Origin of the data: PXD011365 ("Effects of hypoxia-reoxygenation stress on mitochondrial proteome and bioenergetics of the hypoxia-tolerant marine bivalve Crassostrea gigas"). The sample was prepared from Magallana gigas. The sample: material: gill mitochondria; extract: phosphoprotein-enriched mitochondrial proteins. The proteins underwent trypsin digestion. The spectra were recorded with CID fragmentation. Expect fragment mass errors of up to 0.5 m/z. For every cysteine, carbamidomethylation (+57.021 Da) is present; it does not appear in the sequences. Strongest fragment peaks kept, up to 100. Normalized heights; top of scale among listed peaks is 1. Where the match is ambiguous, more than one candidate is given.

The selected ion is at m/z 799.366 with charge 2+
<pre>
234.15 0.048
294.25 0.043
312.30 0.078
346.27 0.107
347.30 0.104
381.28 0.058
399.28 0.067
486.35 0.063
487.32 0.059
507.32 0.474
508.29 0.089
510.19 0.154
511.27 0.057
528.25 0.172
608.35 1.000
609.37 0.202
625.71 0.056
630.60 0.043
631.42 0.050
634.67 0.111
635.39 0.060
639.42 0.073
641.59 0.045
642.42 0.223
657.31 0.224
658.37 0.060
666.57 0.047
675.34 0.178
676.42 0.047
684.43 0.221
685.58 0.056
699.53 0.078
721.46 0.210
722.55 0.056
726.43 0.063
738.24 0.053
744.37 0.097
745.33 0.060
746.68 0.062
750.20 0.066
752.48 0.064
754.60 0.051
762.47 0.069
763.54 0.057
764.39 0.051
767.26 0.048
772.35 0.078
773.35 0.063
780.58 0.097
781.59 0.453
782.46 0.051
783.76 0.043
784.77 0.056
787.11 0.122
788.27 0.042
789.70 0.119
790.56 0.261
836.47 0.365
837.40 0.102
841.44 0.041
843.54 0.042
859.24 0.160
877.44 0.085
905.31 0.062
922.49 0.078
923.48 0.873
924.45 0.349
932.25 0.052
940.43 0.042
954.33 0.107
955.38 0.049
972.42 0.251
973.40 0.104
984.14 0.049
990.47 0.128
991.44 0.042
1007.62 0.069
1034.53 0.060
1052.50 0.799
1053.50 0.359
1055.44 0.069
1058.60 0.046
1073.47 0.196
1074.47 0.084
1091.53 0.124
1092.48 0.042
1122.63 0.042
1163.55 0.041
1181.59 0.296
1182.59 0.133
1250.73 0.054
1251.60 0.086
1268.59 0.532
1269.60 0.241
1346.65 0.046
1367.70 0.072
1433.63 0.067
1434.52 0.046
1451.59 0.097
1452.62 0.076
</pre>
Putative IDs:
* ETVSEESDITCLSK [99%]
Modified residues: only the fixed ones
Calculated mass: 1596.7189 Da
Share of listed intensity explained: 70%
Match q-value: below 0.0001
Stretches of unproven order: E1-T2
Ions assigned:
| m/z | ion |
|---|---|
| 234.15 | y2 |
| 312.30 | b3-H2O |
| 347.30 | y3 |
| 399.28 | b4-H2O |
| 507.32 | y4 |
| 508.29 | y4 isotope |
| 528.25 | b5-H2O |
| 608.35 | y5 |
| 609.37 | y5 isotope |
| 657.31 | b6-H2O |
| 658.37 | b6-H2O isotope |
| 675.34 | b6 |
| 676.42 | b6 isotope |
| 684.43 | y12++ |
| 721.46 | y6 |
| 722.55 | y6 isotope |
| 744.37 | b7-H2O |
| 745.33 | b7-H2O isotope |
| 762.47 | b7 |
| 790.56 | p-H2O++ |
| 836.47 | y7 |
| 837.40 | y7 isotope |
| 877.44 | b8 |
| 923.48 | y8 |
| 924.45 | y8 isotope |
| 972.42 | b9-H2O |
| 973.40 | b9-H2O isotope |
| 990.47 | b9 |
| 991.44 | b9 isotope |
| 1034.53 | y9-H2O |
| 1052.50 | y9 |
| 1053.50 | y9 isotope |
| 1073.47 | b10-H2O |
| 1074.47 | b10-H2O isotope |
| 1091.53 | b10 |
| 1092.48 | b10 isotope |
| 1163.55 | y10-H2O |
| 1181.59 | y10 |
| 1182.59 | y10 isotope |
| 1251.60 | b11 or y11-NH3 |
| 1268.59 | y11 |
| 1269.60 | y11 isotope |
| 1346.65 | b12-H2O |
| 1367.70 | y12 |
| 1433.63 | b13-H2O |
| 1434.52 | b13-H2O isotope |
| 1451.59 | b13 |
| 1452.62 | b13 isotope |